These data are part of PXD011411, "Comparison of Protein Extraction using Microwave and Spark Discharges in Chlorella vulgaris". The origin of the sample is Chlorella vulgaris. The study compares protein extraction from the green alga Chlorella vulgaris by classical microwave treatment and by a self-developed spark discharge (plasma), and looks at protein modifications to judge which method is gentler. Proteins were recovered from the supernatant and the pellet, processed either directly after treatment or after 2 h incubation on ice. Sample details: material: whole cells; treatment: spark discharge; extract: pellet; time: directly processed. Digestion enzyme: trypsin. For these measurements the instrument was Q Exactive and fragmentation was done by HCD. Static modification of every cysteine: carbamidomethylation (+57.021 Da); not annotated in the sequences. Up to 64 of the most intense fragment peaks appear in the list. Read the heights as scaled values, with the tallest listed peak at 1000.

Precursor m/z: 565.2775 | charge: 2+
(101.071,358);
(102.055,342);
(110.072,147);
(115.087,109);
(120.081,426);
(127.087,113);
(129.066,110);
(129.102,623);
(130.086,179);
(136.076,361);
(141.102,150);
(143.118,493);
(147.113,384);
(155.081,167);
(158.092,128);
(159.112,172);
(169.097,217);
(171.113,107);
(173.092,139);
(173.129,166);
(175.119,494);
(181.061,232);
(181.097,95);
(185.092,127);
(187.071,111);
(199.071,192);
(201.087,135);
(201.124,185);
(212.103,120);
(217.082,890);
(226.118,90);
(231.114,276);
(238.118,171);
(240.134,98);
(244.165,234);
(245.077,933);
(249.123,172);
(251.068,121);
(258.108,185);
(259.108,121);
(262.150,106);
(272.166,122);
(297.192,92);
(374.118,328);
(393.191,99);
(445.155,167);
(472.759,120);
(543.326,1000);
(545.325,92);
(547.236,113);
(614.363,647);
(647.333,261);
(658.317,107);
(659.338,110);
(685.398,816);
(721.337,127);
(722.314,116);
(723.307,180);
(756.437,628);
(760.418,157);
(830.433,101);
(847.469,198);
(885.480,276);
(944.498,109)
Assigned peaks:
543.326 → y(5)
245.077 → b(2)
217.082 → a(2)
685.398 → y(7)
614.363 → y(6)
756.437 → y(8)
175.119 → y(1)
102.055 → immonium E
374.118 → b(3)
885.480 → y(9)
169.097 → internal AP
201.124 → internal IS
445.155 → b(4)
173.129 → internal IS-CO
141.102 → internal AP-CO
173.092 → internal EA-CO
201.087 → internal EA
158.092 → y(1)-NH3
272.166 → y(5)^2
262.150 → y(2)
240.134 → internal AAP
Ranked matches: {"DEEAAAPAISR": "near certain"}
Mods: none
Elemental formula: C46H76N14O19
Mass error: -0.6 ppm
Cleavages seen: 7 of 10
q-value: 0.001
From protein: Uncharacterized protein (D9Q98_008305, A0A9D4TGG3)
Precursor neutral mass: 1128.540 Da
Specificity: one end was not made by the enzyme